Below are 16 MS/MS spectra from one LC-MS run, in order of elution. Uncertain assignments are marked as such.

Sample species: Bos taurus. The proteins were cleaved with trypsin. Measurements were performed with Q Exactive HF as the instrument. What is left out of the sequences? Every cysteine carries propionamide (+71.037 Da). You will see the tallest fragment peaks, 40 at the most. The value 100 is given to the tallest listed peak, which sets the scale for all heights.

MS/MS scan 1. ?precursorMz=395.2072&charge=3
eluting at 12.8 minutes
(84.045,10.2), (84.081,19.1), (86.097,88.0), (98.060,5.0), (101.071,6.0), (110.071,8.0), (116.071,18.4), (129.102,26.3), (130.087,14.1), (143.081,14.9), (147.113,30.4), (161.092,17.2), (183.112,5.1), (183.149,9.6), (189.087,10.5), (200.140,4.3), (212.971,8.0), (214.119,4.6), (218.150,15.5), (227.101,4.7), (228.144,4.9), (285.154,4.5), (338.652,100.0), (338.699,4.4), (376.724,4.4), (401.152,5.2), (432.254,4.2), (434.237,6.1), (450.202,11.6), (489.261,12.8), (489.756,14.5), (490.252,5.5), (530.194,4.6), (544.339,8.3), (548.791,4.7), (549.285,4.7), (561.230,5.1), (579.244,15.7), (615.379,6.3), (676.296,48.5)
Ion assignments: 147.113 [y1 +K], 218.150 [y2 +A], 544.339 [y6], 615.379 [y7 +A], 376.724 [y8++ +H], 434.237 [y9++ +D], 548.791 [y11++ +TQ], 189.087 [b2 +ST], 129.102 [y1-H2O], 130.087 [y1-NH3], 200.140 [y2-H2O], 489.261 [y10-H2O++], 489.756 [y10-NH3++], 161.092 [a2], 143.081 [internal AA], 214.119 [internal AAA], 285.154 [internal AAAA], 84.045 [imm. Q-NH3], 84.081 [imm. K-NH3], 86.097 [imm. L/I], 101.071 [imm. Q], 110.071 [imm. H]
Possible sequences:
#1 STQDHAAAAIAK, probability 99%
Intensity explained: 55% | Order taken from the database: A7-I10

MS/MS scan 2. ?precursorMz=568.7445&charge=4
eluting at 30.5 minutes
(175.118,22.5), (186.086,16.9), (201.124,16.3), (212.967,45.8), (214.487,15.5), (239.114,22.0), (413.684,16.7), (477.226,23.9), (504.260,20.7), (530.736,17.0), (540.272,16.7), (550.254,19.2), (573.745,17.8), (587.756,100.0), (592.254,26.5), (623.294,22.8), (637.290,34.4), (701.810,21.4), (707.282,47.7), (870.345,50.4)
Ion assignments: 477.226 [y4], 239.114 [y4++], 592.254 [y5 +D], 707.282 [y6 +D], 870.345 [y7 +Y], 413.684 [b7++], 530.736 [b9++ +SF], 587.756 [b10++ +N], 637.290 [b11++ +V], 701.810 [b12++ +E]
Possible sequences:
#1 RM[Oxidation]VNN[Deamidated]GHSFNVEYDDSQDK, probability 75%
#2 RM[Oxidation]VN[Deamidated]NGHSFNVEYDDSQDK, probability 15%
These differ only in where the modification sits.

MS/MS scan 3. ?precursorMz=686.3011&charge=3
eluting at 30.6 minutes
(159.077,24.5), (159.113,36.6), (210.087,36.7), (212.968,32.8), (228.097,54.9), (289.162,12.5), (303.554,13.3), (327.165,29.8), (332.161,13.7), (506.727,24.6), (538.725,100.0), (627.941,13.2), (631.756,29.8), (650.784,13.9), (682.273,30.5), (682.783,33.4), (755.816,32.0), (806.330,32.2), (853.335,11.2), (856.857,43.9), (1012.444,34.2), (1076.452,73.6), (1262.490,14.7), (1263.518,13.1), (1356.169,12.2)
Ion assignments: 1076.452 [y8], 538.725 [y8++], 1262.490 [y10 +GE], 631.756 [y10++], 682.273 [y11++ +T], 755.816 [y12++ +F], 806.330 [y13++ +T], 856.857 [y14++ +T], 159.077 [b2 +AS], 228.097 [b3-H2O], 327.165 [b4-H2O]
Possible sequences:
#1 ASSVTTFTGEPNMCPRCN, probability 90%
Intensity explained: 61% | Order taken from the database: A1-S2, S3-V4, G9-E10, P11-N18

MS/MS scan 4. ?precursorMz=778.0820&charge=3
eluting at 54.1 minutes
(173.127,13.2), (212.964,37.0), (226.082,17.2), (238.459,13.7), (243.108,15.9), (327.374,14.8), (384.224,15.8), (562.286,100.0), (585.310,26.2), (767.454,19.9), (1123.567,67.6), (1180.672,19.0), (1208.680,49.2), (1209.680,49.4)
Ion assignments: 585.310 [y5], 1123.567 [y10], 562.286 [y10++], 767.454 [b7], 1208.680 [b11], 384.224 [internal ALQA], 1209.680 [b11 M+1]
Possible sequences:
#1 RAQLVQALQAEPPSWAPGQQR as its M+1 isotope, probability 60%

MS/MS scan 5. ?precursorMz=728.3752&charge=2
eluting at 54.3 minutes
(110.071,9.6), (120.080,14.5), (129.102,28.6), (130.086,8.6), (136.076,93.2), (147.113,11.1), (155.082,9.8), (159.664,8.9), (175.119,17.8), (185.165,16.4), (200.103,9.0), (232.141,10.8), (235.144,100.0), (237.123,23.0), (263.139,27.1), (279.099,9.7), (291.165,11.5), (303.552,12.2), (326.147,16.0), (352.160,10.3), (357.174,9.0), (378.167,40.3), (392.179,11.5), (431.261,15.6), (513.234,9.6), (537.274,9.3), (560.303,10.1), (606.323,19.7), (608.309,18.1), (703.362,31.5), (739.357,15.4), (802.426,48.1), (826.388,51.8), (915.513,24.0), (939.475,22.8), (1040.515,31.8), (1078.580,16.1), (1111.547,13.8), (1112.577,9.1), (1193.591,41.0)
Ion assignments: 147.113 [y1 +K], 431.261 [y4 +QGV], 560.303 [y5 +E], 703.362 [y6 +E[Methyl]], 802.426 [y7 +V], 915.513 [y8 +L], 1078.580 [y9 +Y], 1193.591 [y10 +D], 263.139 [b2 +YV], 378.167 [b3 +D], 129.102 [y1-H2O], 130.086 [y1-NH3], 235.144 [a2], 279.099 [internal DY], 392.179 [internal DYL], 136.076 [imm. Y]
Possible sequences:
#1 YVDYLVE[Methyl]EQGVK, probability 85%
Intensity explained: 58% | Order taken from the database: Y1-V2, Q9-V11

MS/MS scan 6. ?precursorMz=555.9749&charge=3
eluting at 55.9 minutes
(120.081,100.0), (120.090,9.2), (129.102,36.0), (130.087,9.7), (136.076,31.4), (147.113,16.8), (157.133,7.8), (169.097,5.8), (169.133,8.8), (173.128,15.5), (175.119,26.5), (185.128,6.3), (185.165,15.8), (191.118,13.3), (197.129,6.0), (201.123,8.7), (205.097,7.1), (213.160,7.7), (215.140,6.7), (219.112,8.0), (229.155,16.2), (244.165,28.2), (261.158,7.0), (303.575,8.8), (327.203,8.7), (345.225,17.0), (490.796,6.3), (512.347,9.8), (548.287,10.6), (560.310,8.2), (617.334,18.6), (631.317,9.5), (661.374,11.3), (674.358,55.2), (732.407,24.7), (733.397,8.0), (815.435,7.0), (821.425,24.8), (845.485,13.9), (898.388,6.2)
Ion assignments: 175.119 [y1 +R], 345.225 [y3 +GL], 560.310 [y5 +SQ], 617.334 [y6 +G], 674.358 [y7 +G], 821.425 [y8 +F], 185.128 [b2 +IA], 548.287 [b5 +PHE], 661.374 [b6 +L], 732.407 [b7 +A], 845.485 [b8 +L], 157.133 [a2], 169.097 [internal AP], 205.097 [internal FG], 261.158 [internal LF], 120.081 [imm. F]
Possible sequences:
#1 IAPHELALFGGSQGLR, probability 99%
Intensity explained: 53% | Order taken from the database: I1-A2, P3-E5, S12-Q13, G14-L15

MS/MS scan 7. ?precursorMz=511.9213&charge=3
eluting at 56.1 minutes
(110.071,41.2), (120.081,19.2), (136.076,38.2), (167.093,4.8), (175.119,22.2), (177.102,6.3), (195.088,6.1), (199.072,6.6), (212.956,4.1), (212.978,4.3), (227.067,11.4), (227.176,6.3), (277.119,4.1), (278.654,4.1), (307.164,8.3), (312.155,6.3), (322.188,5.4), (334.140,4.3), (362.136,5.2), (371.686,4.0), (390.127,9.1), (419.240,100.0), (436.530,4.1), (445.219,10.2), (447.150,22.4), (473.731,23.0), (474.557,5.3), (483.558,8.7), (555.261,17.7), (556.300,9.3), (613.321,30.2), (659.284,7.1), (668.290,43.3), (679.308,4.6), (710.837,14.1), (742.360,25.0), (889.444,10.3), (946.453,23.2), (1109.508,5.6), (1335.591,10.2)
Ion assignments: 175.119 [y1 +R], 322.188 [y2 +F], 419.240 [y3 +P], 556.300 [y4 +H], 278.654 [y4++], 613.321 [y5 +G], 307.164 [y5++], 742.360 [y6 +E], 371.686 [y6++], 445.219 [y7++ +F], 946.453 [y8 +G], 473.731 [y8++], 1109.508 [y9 +Y], 555.261 [y9++], 436.530 [y11+++ +T[Dehydrated]D], 710.837 [y12++ +L], 227.176 [b2 +IL], 167.093 [internal GH-CO], 195.088 [internal GH], 199.072 [internal T[Dehydrated]D], 277.119 [internal FE], 312.155 [internal LT[Dehydrated]D], 334.140 [internal GFE], 362.136 [internal T[Dehydrated]DY], 110.071 [imm. H], 120.081 [imm. F], 136.076 [imm. Y]
Possible sequences:
#1 ILT[Dehydrated]DYGFEGHPFR, probability 50%
#2 ILTD[Dehydrated]YGFEGHPFR, probability 40%
These differ only in where the modification sits.

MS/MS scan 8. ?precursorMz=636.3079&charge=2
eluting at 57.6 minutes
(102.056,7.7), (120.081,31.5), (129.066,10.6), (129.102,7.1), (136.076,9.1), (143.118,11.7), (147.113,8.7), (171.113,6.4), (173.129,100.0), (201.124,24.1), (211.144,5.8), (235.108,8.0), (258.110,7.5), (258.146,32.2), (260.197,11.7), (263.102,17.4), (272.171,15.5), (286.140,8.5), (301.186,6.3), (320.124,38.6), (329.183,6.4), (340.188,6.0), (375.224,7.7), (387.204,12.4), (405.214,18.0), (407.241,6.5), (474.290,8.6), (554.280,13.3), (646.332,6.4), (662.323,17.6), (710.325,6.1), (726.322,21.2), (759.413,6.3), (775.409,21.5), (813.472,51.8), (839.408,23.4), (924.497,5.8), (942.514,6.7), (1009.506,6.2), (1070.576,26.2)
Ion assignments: no assignments
Possible sequences: unidentified

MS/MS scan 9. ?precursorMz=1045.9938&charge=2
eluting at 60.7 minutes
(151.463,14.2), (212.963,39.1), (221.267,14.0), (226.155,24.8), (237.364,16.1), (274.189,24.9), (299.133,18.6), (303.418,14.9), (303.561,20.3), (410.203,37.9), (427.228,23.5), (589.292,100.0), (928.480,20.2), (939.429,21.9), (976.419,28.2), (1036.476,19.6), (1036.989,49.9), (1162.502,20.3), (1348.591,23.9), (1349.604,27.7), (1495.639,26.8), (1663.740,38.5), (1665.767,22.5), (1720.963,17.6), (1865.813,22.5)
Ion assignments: 274.189 [y2 +VR], 589.292 [y5 +GEE], 976.419 [y9], 1162.502 [y10 +W], 1348.591 [y11 +W], 1495.639 [y12 +F], 1663.740 [y14 +PA], 226.155 [b2 +KP], 427.228 [b4 +SN], 928.480 [b8], 410.203 [b4-NH3], 1036.476 [precursor-H2O++], 1036.989 [precursor-NH3++], 299.133 [internal PSN], 1349.604 [y11 M+1]
Possible sequences:
#1 KPSNPAFWWTNGN[Deamidated]GEEVR as its M+1 isotope, probability 55%

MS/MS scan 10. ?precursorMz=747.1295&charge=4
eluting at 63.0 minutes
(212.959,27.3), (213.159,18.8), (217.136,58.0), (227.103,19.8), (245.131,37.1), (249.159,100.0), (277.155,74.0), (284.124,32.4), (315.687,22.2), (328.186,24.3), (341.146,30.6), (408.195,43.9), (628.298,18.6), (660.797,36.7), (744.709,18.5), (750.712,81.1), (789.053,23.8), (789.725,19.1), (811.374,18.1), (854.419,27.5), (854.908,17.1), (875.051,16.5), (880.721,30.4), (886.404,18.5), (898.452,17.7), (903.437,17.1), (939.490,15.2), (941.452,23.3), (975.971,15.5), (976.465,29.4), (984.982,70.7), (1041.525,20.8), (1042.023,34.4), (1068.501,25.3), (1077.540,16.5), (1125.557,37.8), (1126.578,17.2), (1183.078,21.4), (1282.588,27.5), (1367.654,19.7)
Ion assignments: 315.687 [y5++], 854.419 [y15++], 941.452 [y17++ +SS], 984.982 [y18++ +S], 1041.525 [y19++ +I], 1125.557 [y21++ +PA], 750.712 [y21+++], 1183.078 [y22++ +D], 789.053 [y22+++], 903.437 [y25+++ +MIV], 277.155 [b2 +YI], 408.195 [b3 +M], 975.971 [y18-H2O++], 976.465 [y18-NH3++], 249.159 [a2], 213.159 [internal IV], 217.136 [internal IM-CO], 245.131 [internal IM], 284.124 [internal DPA], 328.186 [internal IVD], 1042.023 [y19++ M+1]
Possible sequences:
#1 YIMIVDPAISSSGPAGTYRPYDEGLRR as its M+1 isotope, probability 90%
Intensity explained: 66% | Order taken from the database: Y1-I2, I4-V5, P7-A8, G13-D22, E23-R27

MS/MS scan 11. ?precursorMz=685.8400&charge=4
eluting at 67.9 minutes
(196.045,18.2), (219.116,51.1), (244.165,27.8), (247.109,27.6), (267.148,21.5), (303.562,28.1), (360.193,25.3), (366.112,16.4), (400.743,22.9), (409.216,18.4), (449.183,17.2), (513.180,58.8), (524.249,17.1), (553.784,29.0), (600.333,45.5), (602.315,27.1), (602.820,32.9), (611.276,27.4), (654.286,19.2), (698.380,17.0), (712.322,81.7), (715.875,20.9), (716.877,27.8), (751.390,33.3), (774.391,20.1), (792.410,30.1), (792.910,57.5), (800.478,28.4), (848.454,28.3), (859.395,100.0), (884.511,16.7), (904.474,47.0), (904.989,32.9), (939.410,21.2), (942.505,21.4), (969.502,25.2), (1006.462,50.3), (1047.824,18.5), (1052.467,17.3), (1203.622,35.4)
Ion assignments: 969.502 [y8], 553.784 [y9++ +H], 1203.622 [y10 +P], 602.315 [y10++], 715.875 [y12++ +VQ], 751.390 [y13++ +A], 1052.467 [b10], 267.148 [a2], 602.820 [y10++ M+1]
Possible sequences:
#1 FFQSETPAGSWAVQPHYQLATAFR as its M+1 isotope, probability 90%
Intensity explained: 19% | Order taken from the database: F1-S10, V13-Q14, Y17-R24

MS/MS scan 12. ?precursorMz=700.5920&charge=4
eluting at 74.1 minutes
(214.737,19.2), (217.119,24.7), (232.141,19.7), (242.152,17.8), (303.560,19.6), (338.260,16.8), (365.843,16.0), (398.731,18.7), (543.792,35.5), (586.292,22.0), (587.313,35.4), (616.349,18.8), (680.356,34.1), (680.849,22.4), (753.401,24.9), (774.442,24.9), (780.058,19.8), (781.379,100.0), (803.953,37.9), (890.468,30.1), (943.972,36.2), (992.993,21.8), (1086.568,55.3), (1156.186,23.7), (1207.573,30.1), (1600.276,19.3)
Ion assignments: 232.141 [y2 +GR], 753.401 [y7], 890.468 [y8 +H], 1086.568 [y10 +PV], 543.792 [y10++], 587.313 [y11++ +S], 680.356 [y12++ +W], 781.379 [y14++ +SD]
Possible sequences:
#1 LFSNPLM[Oxidation]GDFVSDWSPVHEAAIHGR as its M+1 isotope, probability 85%
Intensity explained: 45% | Order taken from the database: L1-V11, S12-D13, P16-V17, E19-H23, G24-R25

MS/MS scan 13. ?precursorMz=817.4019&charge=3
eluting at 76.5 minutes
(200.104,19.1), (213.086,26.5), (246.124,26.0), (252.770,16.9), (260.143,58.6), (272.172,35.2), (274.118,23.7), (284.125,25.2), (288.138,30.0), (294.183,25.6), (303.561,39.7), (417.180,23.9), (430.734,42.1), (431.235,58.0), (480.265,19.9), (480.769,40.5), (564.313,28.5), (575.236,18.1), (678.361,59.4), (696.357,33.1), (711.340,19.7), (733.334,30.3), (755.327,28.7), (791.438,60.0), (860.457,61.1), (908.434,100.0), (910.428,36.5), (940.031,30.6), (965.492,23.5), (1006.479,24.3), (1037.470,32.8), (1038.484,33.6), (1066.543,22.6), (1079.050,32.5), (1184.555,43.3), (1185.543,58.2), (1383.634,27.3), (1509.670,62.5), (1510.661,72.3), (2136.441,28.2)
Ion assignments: 696.357 [y6], 908.434 [y8 +PD], 1037.470 [y9 +E], 1184.555 [y10 +F], 1383.634 [y12 +AQ], 564.313 [b5], 678.361 [b6 +N], 791.438 [b7 +L], 965.492 [b8 +C], 733.334 [y13-NH3++]
Possible sequences:
#1 HVDVLNLCVAQFEPDSADYIK as its M+3 isotope, probability 90%
Intensity explained: 30% | Order taken from the database: H1-L5, A10-Q11, P14-D15, S16-K21

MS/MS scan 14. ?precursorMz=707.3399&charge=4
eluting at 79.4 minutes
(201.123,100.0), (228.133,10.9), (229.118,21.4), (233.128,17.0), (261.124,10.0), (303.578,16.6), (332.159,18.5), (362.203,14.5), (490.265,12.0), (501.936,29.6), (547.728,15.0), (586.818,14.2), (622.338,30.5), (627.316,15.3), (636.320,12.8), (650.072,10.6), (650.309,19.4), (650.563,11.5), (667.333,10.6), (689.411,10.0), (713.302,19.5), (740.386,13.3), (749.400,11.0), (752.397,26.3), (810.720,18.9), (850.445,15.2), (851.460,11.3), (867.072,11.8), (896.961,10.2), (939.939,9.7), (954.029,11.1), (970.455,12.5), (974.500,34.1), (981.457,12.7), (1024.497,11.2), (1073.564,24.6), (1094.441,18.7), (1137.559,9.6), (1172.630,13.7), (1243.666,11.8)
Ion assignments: 362.203 [y3 +SQK], 490.265 [y4 +Q], 627.316 [y5 +H], 740.386 [y6 +L], 974.500 [y8 +SF], 1073.564 [y9 +V], 1172.630 [y10 +V], 586.818 [y10++], 1243.666 [y11 +A], 622.338 [y11++], 752.397 [y13++ +PY], 501.936 [y13+++], 229.118 [b2 +DL], 201.123 [a2], 233.128 [internal PY-CO], 261.124 [internal PY], 332.159 [internal PYA]
Possible sequences:
#1 DLPAMDKDSFSDPYAVVSFLHQSQK as its M+1 isotope, probability 90%
Intensity explained: 58% | Order taken from the database: D1-L2, P3-D12, P13-Y14, S18-F19, S23-K25

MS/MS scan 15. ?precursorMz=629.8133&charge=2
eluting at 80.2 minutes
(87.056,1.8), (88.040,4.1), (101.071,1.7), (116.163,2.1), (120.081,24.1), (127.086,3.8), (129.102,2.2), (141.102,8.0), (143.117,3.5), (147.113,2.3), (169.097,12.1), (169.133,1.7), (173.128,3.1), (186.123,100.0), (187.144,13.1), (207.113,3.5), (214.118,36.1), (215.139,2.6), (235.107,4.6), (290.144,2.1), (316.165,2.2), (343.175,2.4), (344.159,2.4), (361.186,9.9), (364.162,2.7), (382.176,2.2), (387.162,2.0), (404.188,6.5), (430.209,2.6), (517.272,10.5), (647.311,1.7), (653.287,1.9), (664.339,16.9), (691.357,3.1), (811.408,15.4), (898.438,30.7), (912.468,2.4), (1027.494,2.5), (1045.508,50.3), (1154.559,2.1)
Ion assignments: 290.144 [y2 +RD], 404.188 [y3 +N], 517.272 [y4 +L], 664.339 [y5 +F], 811.408 [y6 +F], 898.438 [y7 +S], 1045.508 [y8 +F], 214.118 [b2 +NV], 361.186 [b3 +F], 387.162 [y3-NH3], 647.311 [y5-NH3], 1027.494 [y8-H2O], 343.175 [b3-H2O], 344.159 [b3-NH3], 430.209 [b4-H2O], 87.056 [a1], 186.123 [a2], 207.113 [internal FS-CO], 235.107 [internal FS], 364.162 [internal FSF-H2O], 382.176 [internal FSF], 88.040 [imm. D], 120.081 [imm. F]
Possible sequences:
#1 NVFSFFLNRD, probability 99%
Intensity explained: 83% | Order taken from the database: N1-V2, R9-D10

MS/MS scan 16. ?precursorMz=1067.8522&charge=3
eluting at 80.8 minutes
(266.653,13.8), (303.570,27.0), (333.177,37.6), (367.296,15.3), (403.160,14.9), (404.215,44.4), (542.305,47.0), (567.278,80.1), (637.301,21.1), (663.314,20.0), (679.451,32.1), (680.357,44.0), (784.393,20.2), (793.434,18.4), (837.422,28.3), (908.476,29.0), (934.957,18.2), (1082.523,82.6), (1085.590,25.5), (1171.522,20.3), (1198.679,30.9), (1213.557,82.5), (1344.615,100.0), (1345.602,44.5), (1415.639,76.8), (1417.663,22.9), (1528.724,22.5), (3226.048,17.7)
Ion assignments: 333.177 [y3 +GEK], 404.215 [y4 +A], 567.278 [y5 +Y], 680.357 [y6 +I], 793.434 [y7 +I], 908.476 [y8 +D], 1082.523 [y9 +C], 1213.557 [y10 +M], 1344.615 [y11 +M], 1415.639 [y12 +A], 1528.724 [y13 +L], 679.451 [b7], 1085.590 [b11], 1198.679 [b12 +L]
Possible sequences:
#1 KPVIAAVN[Deamidated]GYALGGGCELAMMCDIIYAGEK as its M+1 isotope, probability 90%
Intensity explained: 68% | Order taken from the database: K1-V7, N8-A11, G13-E17, G28-K30